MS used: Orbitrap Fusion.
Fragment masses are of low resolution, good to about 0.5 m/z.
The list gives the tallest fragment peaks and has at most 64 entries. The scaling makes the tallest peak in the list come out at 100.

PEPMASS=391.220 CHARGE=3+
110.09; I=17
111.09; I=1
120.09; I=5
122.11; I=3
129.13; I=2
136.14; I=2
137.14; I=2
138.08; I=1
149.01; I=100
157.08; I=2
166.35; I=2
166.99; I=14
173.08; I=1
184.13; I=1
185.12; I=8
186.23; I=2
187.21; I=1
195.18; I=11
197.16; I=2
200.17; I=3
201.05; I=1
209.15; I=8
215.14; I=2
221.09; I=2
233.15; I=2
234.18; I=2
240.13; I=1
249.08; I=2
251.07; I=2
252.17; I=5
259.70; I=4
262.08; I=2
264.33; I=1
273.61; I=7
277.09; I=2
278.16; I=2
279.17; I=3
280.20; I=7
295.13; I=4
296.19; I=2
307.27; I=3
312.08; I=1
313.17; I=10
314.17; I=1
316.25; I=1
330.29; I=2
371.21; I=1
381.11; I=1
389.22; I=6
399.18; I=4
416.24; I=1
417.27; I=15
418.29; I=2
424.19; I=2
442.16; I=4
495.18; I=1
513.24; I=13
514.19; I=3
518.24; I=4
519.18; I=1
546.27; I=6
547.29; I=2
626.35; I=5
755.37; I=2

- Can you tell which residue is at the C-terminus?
  Arginine, written R.

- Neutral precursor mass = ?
  Using (m/z − 1.00728) × 3, the mass is 1170.638 Da.

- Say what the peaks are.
  y1 +R[+10.0083] = 185.12, y2 +Q = 313.17, y3 +E = 442.16, y4 +A = 513.24, y5 +L = 626.35, y6 +E = 755.37, b2 +R[+10.0083]L = 280.20, b3 +H = 417.27, b3^2 = 209.15, b4 +E = 546.27, b4^2 = 273.61, y2-H2O = 295.13, a2 = 252.17, a3 = 389.22, Imm-H = 110.09, b3 13C = 418.29, y4 13C = 514.19, b4 13C = 547.29

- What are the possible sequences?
  R[+10.0083]LHELAEQR[+10.0083] 99%

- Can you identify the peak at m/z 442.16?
  m/z 442.16 is due to y3, that is, the last 3 residues (EQR), charge 1+.

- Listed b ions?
  b2, b3 and b4.

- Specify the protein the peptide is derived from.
  G patch domain-containing protein 8 (GPATCH8, Q9UKJ3), residues 195 to 203.